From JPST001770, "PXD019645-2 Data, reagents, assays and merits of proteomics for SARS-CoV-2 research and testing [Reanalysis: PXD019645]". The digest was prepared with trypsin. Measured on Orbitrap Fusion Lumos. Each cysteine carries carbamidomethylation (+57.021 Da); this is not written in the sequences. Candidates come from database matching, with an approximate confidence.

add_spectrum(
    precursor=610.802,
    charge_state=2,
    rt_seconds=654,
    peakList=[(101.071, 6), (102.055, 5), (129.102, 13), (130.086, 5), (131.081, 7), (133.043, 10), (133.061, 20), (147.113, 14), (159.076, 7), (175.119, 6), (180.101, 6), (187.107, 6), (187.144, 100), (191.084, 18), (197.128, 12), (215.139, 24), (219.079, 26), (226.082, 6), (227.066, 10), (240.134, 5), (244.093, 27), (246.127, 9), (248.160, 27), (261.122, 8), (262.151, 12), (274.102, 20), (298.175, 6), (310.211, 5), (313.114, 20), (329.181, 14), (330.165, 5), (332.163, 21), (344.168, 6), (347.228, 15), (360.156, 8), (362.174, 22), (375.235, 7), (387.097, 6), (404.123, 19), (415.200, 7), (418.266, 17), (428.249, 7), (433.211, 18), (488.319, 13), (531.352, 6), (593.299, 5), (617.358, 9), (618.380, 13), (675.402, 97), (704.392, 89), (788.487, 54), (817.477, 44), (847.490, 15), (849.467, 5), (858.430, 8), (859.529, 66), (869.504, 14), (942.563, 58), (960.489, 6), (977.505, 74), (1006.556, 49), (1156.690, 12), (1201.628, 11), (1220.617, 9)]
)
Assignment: DQCISELISR
Certainty: very strong
Also possible: n/a
Matched intensity: 28%
Bond coverage: 8 of 9
Observed mass: 1219.589 Da
Marked peaks: 175.119 (y1 +R), 262.151 (y2 +S), 375.235 (y3 +I), 488.319 (y4 +L), 617.358 (y5 +E), 704.392 (y6 +S), 817.477 (y7 +I), 977.505 (y8 +C), 244.093 (b2 +DQ), 404.123 (b3 +C), 960.489 (y8-17), 226.082 (b2-18), 227.066 (b2-17), 387.097 (b3-17), 330.165 (int(ISE)), 101.071 (imm Q), 102.055 (imm E), 133.043 (imm C(cam))
Probable co-eluting peptide: TLM(+15.99)ALGSLAVTK/2 at m/z 610.85, with 147.113 (y1), 215.139 (b2), 248.160 (y2), 347.228 (y3), 362.174 (b3), 418.266 (y4), 433.211 (b4), 531.352 (y5), 618.380 (y6), 675.402 (y7), 788.487 (y8), 859.529 (y9), 1006.556 (y10)